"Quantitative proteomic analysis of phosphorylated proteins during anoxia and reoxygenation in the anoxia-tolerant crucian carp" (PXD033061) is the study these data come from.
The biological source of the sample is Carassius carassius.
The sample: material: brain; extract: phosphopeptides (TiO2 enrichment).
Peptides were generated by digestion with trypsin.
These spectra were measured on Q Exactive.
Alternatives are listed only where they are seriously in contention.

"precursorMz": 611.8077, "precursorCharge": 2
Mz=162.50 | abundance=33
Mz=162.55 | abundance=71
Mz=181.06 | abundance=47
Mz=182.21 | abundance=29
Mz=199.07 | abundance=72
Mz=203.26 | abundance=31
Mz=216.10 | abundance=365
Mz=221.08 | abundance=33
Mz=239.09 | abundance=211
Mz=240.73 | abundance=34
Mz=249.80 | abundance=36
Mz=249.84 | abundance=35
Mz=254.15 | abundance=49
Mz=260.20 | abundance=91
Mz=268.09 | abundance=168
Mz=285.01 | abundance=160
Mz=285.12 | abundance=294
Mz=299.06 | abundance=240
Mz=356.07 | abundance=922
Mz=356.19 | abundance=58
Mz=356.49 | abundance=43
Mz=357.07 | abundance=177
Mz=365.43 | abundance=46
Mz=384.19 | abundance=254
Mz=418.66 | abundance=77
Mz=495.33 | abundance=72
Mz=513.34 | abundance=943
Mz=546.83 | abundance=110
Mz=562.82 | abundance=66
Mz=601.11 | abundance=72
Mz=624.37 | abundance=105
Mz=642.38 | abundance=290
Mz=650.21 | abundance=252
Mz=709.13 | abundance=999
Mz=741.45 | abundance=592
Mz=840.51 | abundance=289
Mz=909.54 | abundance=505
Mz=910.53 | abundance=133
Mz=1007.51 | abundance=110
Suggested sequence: SQS(+79.97)VVEPGVLK (confident)
Chemical formula: C50H88N13O20P; Calculated mass: 1221.6006 Da; Intensity explained: 50%; Bond coverage: 6 of 10; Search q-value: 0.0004; Order not fixed by the main ion series: S1-Q2, P7-V9, L10-K11
Assigned peaks:
Mz=162.50 | abundance=33 | assignment=n/a
Mz=162.55 | abundance=71 | assignment=n/a
Mz=181.06 | abundance=47 | assignment=n/a
Mz=182.21 | abundance=29 | assignment=n/a
Mz=199.07 | abundance=72 | assignment=b2-NH3
Mz=203.26 | abundance=31 | assignment=n/a
Mz=216.10 | abundance=365 | assignment=b2
Mz=221.08 | abundance=33 | assignment=n/a
Mz=239.09 | abundance=211 | assignment=n/a
Mz=240.73 | abundance=34 | assignment=n/a
Mz=249.80 | abundance=36 | assignment=n/a
Mz=249.84 | abundance=35 | assignment=n/a
Mz=254.15 | abundance=49 | assignment=int. PGV
Mz=260.20 | abundance=91 | assignment=y2
Mz=268.09 | abundance=168 | assignment=n/a
Mz=285.01 | abundance=160 | assignment=n/a
Mz=285.12 | abundance=294 | assignment=b3-H3PO4
Mz=299.06 | abundance=240 | assignment=n/a
Mz=356.07 | abundance=922 | assignment=n/a
Mz=356.19 | abundance=58 | assignment=n/a
Mz=356.49 | abundance=43 | assignment=n/a
Mz=357.07 | abundance=177 | assignment=n/a
Mz=365.43 | abundance=46 | assignment=n/a
Mz=384.19 | abundance=254 | assignment=b4-H3PO4
Mz=418.66 | abundance=77 | assignment=n/a
Mz=495.33 | abundance=72 | assignment=n/a
Mz=513.34 | abundance=943 | assignment=y5
Mz=546.83 | abundance=110 | assignment=n/a
Mz=562.82 | abundance=66 | assignment=parent-H3PO4++
Mz=601.11 | abundance=72 | assignment=n/a
Mz=624.37 | abundance=105 | assignment=y6-H2O
Mz=642.38 | abundance=290 | assignment=y6
Mz=650.21 | abundance=252 | assignment=n/a
Mz=709.13 | abundance=999 | assignment=n/a
Mz=741.45 | abundance=592 | assignment=y7
Mz=840.51 | abundance=289 | assignment=y8
Mz=909.54 | abundance=505 | assignment=y9-H3PO4
Mz=910.53 | abundance=133 | assignment=n/a
Mz=1007.51 | abundance=110 | assignment=y9